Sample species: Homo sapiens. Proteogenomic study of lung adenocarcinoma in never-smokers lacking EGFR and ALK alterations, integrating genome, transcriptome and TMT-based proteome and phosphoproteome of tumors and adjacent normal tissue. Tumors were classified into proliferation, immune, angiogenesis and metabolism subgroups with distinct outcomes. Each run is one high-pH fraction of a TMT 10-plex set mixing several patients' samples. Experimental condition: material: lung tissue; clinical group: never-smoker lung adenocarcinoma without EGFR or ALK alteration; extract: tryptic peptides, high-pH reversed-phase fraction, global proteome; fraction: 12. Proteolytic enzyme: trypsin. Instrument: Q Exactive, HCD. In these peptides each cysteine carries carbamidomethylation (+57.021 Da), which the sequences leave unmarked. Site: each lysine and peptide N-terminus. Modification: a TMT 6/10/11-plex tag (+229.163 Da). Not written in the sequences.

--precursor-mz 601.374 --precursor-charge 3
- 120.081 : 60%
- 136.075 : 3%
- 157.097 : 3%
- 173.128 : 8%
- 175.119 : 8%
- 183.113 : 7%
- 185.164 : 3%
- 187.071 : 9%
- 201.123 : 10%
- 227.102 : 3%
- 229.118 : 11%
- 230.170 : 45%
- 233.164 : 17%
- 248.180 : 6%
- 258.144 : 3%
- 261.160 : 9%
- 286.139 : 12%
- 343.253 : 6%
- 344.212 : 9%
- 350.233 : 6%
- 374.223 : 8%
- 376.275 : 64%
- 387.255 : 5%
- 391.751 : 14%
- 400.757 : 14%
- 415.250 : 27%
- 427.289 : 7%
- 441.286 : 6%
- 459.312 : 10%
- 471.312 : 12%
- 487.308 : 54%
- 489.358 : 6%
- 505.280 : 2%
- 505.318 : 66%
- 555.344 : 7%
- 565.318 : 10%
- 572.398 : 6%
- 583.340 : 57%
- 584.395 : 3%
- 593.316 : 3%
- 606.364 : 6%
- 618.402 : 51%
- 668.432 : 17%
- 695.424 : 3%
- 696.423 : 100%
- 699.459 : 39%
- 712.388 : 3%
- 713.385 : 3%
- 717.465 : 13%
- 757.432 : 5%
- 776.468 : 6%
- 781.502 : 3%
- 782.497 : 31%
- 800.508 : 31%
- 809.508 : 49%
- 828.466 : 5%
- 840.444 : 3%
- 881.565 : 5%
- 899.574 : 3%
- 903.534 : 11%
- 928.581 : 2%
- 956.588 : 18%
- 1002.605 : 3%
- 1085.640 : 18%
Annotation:
- 376.275: y(1)
- 505.318: y(2)
- 618.402: y(3)
- 717.465: y(4)
- 903.534: y(6)
- 1002.605: y(7)
- 374.223: b(2)
- 487.308: b(3)
- 699.459: b(5)
- 800.508: b(6)
- 899.574: b(7)
- 956.588: b(8)
- 1085.640: b(9)
- 350.233: y(4)-H2O²⁺
- 415.250: y(5)-NH3²⁺
- 782.497: b(6)-H2O
- 881.565: b(7)-H2O
- 459.312: a(3)
- 157.097: int VG
- 173.128: int VT-CO
- 183.113: int VT-H2O
- 187.071: int GE
- 201.123: int VT
- 229.118: int EV
- 258.144: int TVG
- 286.139: int VGE
- 427.289: int LLVT
- 230.170: whole tag
Match: SGLLVTVGEVLEK 99%
Monoisotopic mass: 1801.0966 Da
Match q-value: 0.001
Protein match: Protein PRRC1 (PRRC1, Q96M27)
Organism: Homo sapiens
Neutral mass: 1801.100 Da
Stretches of unproven order: S1-G2, L4-V5